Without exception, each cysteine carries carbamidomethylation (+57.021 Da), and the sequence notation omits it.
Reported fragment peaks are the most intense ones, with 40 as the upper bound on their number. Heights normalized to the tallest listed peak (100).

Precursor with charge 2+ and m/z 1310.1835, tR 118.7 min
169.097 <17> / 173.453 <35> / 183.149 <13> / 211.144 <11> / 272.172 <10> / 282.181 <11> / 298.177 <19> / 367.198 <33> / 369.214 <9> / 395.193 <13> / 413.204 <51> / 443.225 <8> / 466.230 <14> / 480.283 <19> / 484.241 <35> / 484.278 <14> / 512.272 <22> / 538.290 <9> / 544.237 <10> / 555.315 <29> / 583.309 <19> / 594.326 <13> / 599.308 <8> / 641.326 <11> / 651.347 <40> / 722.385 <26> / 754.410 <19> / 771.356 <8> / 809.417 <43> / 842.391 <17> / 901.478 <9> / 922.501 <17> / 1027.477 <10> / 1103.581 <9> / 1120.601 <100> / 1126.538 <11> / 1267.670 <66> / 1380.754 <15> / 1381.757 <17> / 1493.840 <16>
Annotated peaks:
mz,ion
367.198,y3 +GYK
480.283,y4 +I
594.326,y5 +N
651.347,y6 +G
722.385,y7 +A
809.417,y8 +S
922.501,y9 +L
1120.601,y11 +PT
1267.670,y12 +F
1380.754,y13 +I
1493.840,y14 +L
169.097,b2 +AP
282.181,b3 +L
369.214,b4 +S
484.241,b5 +D
583.309,b6 +V
842.391,b9 +SGN[Deamidated]
1027.477,b11 +AN
1126.538,b12 +V
1103.581,y11-NH3
466.230,b5-H2O
555.315,a6
183.149,PL-CO internal
211.144,PL internal
298.177,PLS internal
413.204,PLSD internal
512.272,PLSDV internal
599.308,PLSDVS internal
1381.757,y13 isotope
Proposed sequence: APLSDVSGN[Deamidated]ANVLIFPTLSAGNIGYK - very likely, 90%; APLSDVSGNAN[Deamidated]VLIFPTLSAGNIGYK - long shot, 5%
Chemical formula: C118H187N29O38; Monoisotopic mass: 2618.3592 Da; Matched intensity: 83%; Cleavages seen: 18 of 25; Protein's organism: Fusobacterium nucleatum; Stretches of unproven order: A1-P2, S7-N9, A10-N11, P16-T17, G24-K26

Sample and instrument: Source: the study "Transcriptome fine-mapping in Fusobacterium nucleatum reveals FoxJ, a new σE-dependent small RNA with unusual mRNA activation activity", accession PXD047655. Taxonomy: Fusobacterium nucleatum subsp. nucleatum ATCC 23726. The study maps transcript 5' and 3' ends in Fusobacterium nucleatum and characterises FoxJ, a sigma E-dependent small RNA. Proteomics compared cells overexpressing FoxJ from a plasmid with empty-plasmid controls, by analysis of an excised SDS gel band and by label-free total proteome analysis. Sample details: strain: ATCC 23726; material: cells; genome: NZ_CP028109.1. Digestion of the proteins employed trypsin. The peptide ions were fragmented by HCD; the mass spectrometer was Orbitrap Fusion.